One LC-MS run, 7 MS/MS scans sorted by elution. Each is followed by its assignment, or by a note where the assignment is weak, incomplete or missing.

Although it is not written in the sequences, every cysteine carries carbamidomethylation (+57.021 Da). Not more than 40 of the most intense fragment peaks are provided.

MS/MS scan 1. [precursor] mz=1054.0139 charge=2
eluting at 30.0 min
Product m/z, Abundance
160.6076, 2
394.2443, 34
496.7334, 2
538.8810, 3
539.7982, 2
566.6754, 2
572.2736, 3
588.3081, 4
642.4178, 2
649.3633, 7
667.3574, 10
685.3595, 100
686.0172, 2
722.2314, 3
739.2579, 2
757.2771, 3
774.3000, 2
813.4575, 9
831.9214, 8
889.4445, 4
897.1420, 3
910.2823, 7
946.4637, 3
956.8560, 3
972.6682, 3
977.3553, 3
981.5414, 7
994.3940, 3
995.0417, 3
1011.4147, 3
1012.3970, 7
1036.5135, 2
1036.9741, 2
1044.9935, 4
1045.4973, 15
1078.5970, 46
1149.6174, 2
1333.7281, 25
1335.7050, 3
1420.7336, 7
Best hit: NTNN[+0.9840]NQSPSAPPAKPPSTQR [likely] or NTNNNQ[+0.9840]SPSAPPAKPPSTQR [long shot] or NTNNN[+0.9840]QSPSAPPAKPPSTQR [long shot]
Same sequence; the site is what is uncertain.
Peak identities, taking the likeliest candidate: 394.2443: int PPAK | 539.7982: y10^2 | 588.3081: y5 | 667.3574: y13^2 | 685.3595: y6 | 757.2771: b7-17 | 774.3000: b7 | 813.4575: y7 | 831.9214: y16^2 | 889.4445: y17^2 | 946.4637: y18^2 | 981.5414: y9 | 1011.4147: b10-18 | 1012.3970: b10-17 | 1044.9935: precursor-18^2 | 1045.4973: precursor-17^2 | 1078.5970: y10 | 1149.6174: y11 | 1333.7281: y13 | 1420.7336: y14

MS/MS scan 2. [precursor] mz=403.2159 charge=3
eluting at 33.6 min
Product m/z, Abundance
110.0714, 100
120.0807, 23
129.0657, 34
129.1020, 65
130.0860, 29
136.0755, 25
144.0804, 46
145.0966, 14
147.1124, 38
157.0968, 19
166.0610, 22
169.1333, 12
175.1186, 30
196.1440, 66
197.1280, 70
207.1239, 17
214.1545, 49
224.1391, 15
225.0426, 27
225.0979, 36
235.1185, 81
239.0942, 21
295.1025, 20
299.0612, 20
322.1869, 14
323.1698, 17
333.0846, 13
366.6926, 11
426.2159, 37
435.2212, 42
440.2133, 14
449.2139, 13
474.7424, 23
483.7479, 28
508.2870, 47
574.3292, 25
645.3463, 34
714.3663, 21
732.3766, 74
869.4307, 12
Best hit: QIPHSHSVFR [near certain]
Peak identities: 110.0714: Imm-H | 120.0807: Imm-F | 175.1186: y1 | 207.1239: int PH-28 | 214.1545: a2 | 224.1391: b2-18 | 225.0979: int HS | 235.1185: int PH | 322.1869: y2 | 366.6926: y6^2 | 426.2159: y7-18^2 | 435.2212: y7^2 | 474.7424: y8-18^2 | 483.7479: y8^2 | 508.2870: y4 | 645.3463: y5 | 714.3663: y6-18 | 732.3766: y6 | 869.4307: y7

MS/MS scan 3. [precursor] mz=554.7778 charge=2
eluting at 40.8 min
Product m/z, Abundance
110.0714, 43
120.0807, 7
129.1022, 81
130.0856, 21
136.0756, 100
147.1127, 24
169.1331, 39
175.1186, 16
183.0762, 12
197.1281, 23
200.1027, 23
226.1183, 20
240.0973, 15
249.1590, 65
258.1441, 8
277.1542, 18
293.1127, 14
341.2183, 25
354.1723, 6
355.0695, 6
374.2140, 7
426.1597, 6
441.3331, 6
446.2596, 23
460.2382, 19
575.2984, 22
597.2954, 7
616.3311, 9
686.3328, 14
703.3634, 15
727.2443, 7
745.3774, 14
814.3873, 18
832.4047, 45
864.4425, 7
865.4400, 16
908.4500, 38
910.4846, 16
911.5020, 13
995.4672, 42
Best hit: IYEQEGLEK [near certain]
Peak identities: 129.1022: y1-18 | 130.0856: y1-17 | 136.0756: Imm-Y | 147.1127: y1 | 249.1590: a2 | 258.1441: y2-18 | 277.1542: b2 | 293.1127: int YE | 446.2596: y4 | 575.2984: y5 | 686.3328: y6-17 | 703.3634: y6 | 814.3873: y7-18 | 832.4047: y7 | 995.4672: y8

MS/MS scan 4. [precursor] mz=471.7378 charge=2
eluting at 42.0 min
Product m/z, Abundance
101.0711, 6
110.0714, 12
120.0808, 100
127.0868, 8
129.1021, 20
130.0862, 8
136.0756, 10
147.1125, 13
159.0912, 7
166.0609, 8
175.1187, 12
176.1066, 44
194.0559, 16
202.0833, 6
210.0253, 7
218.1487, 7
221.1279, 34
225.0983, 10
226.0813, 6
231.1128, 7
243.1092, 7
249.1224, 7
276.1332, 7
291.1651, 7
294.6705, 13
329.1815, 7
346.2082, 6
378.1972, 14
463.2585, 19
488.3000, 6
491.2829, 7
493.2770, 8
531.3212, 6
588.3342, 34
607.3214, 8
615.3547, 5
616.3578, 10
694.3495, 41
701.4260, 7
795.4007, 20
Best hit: FTSNFQAK [near certain]
Peak identities: 101.0711: Imm-Q | 120.0808: Imm-F | 129.1021: y1-18 | 130.0862: y1-17 | 147.1125: y1 | 202.0833: int SN | 218.1487: y2 | 221.1279: a2 | 231.1128: b2-18 | 249.1224: b2 | 276.1332: int FQ | 329.1815: y3-17 | 346.2082: y3 | 493.2770: y4 | 607.3214: y5 | 694.3495: y6 | 795.4007: y7

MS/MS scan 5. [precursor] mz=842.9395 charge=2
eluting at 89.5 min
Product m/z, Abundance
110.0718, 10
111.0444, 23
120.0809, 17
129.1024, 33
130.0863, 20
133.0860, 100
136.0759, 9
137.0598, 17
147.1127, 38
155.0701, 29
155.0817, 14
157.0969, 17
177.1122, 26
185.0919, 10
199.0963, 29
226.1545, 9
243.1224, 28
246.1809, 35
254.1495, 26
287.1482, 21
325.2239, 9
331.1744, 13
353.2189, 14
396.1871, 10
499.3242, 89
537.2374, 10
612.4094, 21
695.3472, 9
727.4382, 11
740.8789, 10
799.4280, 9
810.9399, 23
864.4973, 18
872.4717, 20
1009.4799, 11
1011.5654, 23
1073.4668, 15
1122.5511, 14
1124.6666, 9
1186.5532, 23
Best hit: SPGTAM[+15.9949]IFHDIPGVVK [near certain]
Peak identities: 110.0718: Imm-H | 120.0809: Imm-F | 129.1024: y1-18 | 130.0863: y1-17 | 147.1127: y1 | 155.0817: int PG | 157.0969: a2 | 185.0919: b2 | 246.1809: y2 | 254.1495: int PGV | 353.2189: int PGVV | 396.1871: b5-18 | 499.3242: y5 | 537.2374: b10^2 | 612.4094: y6 | 727.4382: y7 | 799.4280: y15^2 | 810.9399: precursor-64^2 | 864.4973: y8 | 1009.4799: b10-64 | 1011.5654: y9 | 1073.4668: b10 | 1122.5511: b11-64 | 1124.6666: y10 | 1186.5532: b11

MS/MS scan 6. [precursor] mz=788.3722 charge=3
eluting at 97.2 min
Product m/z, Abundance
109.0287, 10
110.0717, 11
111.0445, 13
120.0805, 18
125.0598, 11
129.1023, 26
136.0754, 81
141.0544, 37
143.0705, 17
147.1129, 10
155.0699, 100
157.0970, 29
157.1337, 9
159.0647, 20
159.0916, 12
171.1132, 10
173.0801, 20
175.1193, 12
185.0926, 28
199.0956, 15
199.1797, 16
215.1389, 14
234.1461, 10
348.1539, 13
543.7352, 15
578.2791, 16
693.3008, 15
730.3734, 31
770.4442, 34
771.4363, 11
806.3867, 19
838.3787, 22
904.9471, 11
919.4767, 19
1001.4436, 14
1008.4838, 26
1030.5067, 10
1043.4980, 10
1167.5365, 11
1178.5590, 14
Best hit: SPYPQDFHNVMQLLDSQESK [near certain]
Peak identities: 110.0717: Imm-H | 120.0805: Imm-F | 129.1023: y1-18 | 136.0754: Imm-Y | 147.1129: y1 | 157.0970: a2 | 185.0926: b2 | 234.1461: y2 | 348.1539: b3 | 543.7352: b9^2 | 578.2791: y5 | 693.3008: y6 | 806.3867: y7 | 919.4767: y8 | 1008.4838: y17^2 | 1030.5067: y9-17 | 1167.5365: b10-18 | 1178.5590: y10

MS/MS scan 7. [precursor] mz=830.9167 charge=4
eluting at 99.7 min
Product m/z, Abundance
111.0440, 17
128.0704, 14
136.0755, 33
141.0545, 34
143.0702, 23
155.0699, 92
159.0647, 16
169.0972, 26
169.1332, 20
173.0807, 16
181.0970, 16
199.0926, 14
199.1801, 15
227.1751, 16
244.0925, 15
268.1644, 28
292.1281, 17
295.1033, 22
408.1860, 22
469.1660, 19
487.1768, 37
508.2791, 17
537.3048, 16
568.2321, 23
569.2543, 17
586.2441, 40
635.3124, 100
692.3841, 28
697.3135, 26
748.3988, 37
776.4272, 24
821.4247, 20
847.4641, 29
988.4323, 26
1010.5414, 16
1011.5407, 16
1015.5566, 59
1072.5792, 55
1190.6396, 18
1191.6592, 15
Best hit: N[+0.9840]GGEGAVPEAEAAQYQPVPAPTLGPAVIPEFSR [very likely]
Peak identities: 136.0755: Imm-Y | 169.0972: int PA | 244.0925: int GGE | 268.1644: int AVP | 292.1281: int QY | 469.1660: b6-18 | 487.1768: b6 | 508.2791: y9^2 | 537.3048: int PAPTLG | 568.2321: b7-18 | 569.2543: int PEAEAA | 586.2441: b7 | 635.3124: y5 | 692.3841: y13^2 | 748.3988: y6 | 776.4272: y15^2 | 847.4641: y7 | 1011.5407: y19-17^2 | 1015.5566: y9 | 1072.5792: y10

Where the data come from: The sample originates from Homo sapiens. The sample: material: ejaculated spermatozoa. Digestion protease: trypsin. Precursor fragmentation: HCD.